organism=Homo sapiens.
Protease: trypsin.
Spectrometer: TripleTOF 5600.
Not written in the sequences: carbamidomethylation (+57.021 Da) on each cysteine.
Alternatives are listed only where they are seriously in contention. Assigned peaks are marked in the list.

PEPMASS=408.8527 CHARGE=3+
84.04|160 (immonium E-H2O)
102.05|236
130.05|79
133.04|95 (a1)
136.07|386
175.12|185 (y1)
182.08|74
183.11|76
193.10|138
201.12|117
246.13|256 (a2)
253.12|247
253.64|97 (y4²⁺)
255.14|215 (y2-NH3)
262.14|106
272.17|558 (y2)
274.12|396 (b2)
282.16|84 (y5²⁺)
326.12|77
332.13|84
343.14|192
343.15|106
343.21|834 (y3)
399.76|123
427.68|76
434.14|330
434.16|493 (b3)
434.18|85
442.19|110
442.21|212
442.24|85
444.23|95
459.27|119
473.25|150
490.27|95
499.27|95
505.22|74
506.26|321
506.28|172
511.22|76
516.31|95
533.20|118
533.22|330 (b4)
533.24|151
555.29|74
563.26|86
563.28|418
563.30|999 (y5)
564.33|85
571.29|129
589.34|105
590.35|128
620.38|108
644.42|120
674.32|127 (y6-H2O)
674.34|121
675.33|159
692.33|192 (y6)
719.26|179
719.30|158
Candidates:
* CLCVEGYAPR, probability 99%
Molecular formula: C51H81N15O16S2
Calculated monoisotopic mass: 1223.5427 Da
Error: -5.3 ppm
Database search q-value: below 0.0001
Source protein: Prolow-density lipoprotein receptor-related protein 1 (LRP1, Q07954)
Species: Homo sapiens
Stretches of unproven order: C1-L2